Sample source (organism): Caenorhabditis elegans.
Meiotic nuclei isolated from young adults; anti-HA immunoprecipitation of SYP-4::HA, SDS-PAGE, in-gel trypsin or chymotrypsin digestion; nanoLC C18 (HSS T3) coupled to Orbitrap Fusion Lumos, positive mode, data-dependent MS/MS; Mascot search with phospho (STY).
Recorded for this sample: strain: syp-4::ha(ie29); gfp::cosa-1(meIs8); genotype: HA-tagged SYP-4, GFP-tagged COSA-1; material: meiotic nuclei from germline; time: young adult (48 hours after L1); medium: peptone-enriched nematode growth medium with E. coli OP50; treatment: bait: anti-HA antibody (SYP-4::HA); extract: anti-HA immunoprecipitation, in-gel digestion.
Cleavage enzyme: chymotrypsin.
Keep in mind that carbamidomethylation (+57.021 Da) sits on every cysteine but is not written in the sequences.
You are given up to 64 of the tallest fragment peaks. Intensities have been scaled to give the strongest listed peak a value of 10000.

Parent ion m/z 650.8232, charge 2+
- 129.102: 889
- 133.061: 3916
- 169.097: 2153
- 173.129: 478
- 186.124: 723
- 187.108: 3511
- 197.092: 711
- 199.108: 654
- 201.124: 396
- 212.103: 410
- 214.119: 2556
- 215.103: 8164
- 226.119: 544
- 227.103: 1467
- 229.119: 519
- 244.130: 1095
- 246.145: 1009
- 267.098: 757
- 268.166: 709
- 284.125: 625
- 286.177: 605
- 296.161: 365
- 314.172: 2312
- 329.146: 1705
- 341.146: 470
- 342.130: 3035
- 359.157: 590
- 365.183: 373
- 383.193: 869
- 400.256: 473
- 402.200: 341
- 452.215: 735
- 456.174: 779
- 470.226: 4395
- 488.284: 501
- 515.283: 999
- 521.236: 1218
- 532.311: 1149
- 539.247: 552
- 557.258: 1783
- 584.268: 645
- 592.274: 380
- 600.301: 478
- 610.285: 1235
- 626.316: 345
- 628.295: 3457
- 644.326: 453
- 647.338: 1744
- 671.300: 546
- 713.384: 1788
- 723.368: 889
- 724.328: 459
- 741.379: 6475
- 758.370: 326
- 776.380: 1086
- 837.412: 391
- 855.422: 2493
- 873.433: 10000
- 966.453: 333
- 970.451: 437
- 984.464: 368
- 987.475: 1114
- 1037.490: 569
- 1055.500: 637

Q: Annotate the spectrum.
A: 133.061 [y1], 246.145 [y2], 532.311 [y5], 647.338 [y6], 776.380 [y7], 873.433 [y8], 987.475 [y9], 215.103 [b2], 314.172 [b3], 984.464 [b9], 1055.500 [b10], 229.119 [y2-NH3], 515.283 [y5-NH3], 758.370 [y7-H2O], 855.422 [y8-H2O], 970.451 [y9-NH3], 197.092 [b2-H2O], 296.161 [b3-H2O], 966.453 [b9-H2O], 1037.490 [b10-H2O], 187.108 [a2], 286.177 [a3], 186.124 [int(VN-CO)], 199.108 [int(PE-CO)], 212.103 [int(NP)], 214.119 [int(VN)], 227.103 [int(PE)], 244.130 [int(DK)], 329.146 [int(DVN)], 341.146 [int(NPE)], 342.130 [int(PED)], 400.256 [int(KSAL)], 402.200 [int(DKSA)], 456.174 [int(NPED)], 470.226 [int(PEDK)], 557.258 [int(PEDKS)], 628.295 [int(PEDKSA)]

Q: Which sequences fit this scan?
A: VDVNPEDKSALN
Match probability: 0.99
Other contenders: -

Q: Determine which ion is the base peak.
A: The annotation at m/z 873.433 is y8, which stands for the last 8 residues (PEDKSALN), charge 1+.

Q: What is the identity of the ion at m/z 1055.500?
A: The peak at m/z 1055.500 is assigned to b10, which represents the first 10 residues (VDVNPEDKSA), charge 1+.

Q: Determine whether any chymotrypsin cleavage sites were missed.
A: 1 missed: after L11.